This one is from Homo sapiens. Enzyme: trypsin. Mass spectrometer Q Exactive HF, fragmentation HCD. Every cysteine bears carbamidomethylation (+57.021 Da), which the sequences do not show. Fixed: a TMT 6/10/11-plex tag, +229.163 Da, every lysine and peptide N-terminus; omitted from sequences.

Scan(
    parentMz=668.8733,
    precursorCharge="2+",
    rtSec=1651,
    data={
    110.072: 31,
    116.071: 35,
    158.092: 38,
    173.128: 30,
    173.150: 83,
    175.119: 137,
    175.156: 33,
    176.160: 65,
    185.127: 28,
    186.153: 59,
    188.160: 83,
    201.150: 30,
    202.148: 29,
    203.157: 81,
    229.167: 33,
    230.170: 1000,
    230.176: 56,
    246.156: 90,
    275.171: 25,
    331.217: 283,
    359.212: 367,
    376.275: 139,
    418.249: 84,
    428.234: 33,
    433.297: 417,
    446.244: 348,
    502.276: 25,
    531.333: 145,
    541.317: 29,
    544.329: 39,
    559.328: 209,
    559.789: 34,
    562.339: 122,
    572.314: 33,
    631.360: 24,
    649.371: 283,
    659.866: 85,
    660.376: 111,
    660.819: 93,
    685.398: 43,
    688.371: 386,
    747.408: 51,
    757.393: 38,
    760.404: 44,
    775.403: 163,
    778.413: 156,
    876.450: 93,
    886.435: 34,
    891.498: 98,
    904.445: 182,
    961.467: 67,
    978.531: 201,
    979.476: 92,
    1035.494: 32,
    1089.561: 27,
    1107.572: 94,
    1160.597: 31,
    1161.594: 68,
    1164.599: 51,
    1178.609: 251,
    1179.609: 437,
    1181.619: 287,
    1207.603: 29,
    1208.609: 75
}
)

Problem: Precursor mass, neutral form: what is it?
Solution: In daltons, 1335.732, from (m/z − 1.00728) × 2.

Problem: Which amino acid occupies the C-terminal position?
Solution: Lysine, written K.

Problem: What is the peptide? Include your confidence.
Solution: ESLESEGK
Assignment confidence: 99%

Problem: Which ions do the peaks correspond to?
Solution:
ion	m/z
cleaved tag	230.170
a1	331.217
b1	359.212
y1	376.275
a2	418.249
b2-H2O	428.234
y2	433.297
b2	446.244
a3	531.333
b3-H2O	541.317
y3-H2O	544.329
b3	559.328
y3	562.339
y4-H2O	631.360
y4	649.371
prec-H2O++	659.866
a4	660.376
b4	688.371
a5	747.408
b5-H2O	757.393
y5-H2O	760.404
b5	775.403
y5	778.413
a6	876.450
b6-H2O	886.435
y6	891.498
b6	904.445
b7	961.467
y7	978.531